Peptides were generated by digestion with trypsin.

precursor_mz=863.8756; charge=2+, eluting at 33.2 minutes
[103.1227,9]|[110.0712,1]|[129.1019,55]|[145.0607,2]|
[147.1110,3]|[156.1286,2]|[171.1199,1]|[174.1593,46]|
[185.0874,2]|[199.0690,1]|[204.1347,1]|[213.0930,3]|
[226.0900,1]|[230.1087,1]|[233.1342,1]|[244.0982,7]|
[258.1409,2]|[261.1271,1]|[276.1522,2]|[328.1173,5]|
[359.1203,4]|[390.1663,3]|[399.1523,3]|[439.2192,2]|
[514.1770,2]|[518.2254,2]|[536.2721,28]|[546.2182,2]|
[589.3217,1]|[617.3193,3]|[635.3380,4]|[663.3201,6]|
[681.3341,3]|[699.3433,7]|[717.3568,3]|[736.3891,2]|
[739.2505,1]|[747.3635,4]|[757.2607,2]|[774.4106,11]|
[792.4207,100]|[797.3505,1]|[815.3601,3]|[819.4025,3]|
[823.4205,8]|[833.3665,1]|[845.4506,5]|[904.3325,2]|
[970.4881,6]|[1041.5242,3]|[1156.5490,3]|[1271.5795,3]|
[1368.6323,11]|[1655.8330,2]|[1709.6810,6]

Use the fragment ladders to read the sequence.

Precursor m/z = 863.8756, charge = 2+, neutral mass = 1725.737 Da.

The y-ion series, read from the C-terminus, with a start of 19.018 (water plus a proton):
y1 147.1110: +128.0932 = K
y2 276.1522: +129.0412 = E
y3 439.2192: +163.0670 = Y
y4 536.2721: +97.0529 = P
y5 635.3380: +99.0659 = V
y6 736.3891: +101.0511 = T
y7 823.4205: +87.0314 = S
y8 970.4881: +147.0676 = F
y9 1041.5242: +71.0361 = A
y10 1156.5490: +115.0248 = D
y11 1271.5795: +115.0305 = D
y12 1368.6323: +97.0528 = P
MH+ minus the last y ion: 358.11 = a gap that this step does not resolve

b ions: N-terminus first, starting mass one proton (1.007):
b ion 359.1203: +358.1130 = a gap that this step does not resolve
b ion 757.2607: +398.1404 = a gap that this step does not resolve
b ion 904.3325: +147.0718 = F

So far the sequence reads [358.1130 Da]PDDAFSTVPYEK, with masses in place of the unread parts.

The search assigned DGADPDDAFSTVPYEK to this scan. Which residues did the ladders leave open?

DGAD accounts for the 358.1130 gap (calc. 358.112).
Whole peptide: calculated 1725.737 Da, measured 1725.737.

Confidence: 0.99
Annotation: y1-H2O+ at 129.10 | a2+ at 145.06 | y1+ at 147.11 | y2+ at 276.15 | b4+ at 359.12 | int. PYE at 390.17 | int. ADPD at 399.15 | y3+ at 439.22 | y4+ at 536.27 | int. PDDAF at 546.22 | y5+ at 635.34 | y6+ at 736.39 | b8-H2O+ at 739.25 | b8+ at 757.26 | y15-H2O++ at 797.35 | y7+ at 823.42 | b9+ at 904.33 | y8+ at 970.49 | y9+ at 1041.52 | y10+ at 1156.55 | y11+ at 1271.58 | y12+ at 1368.63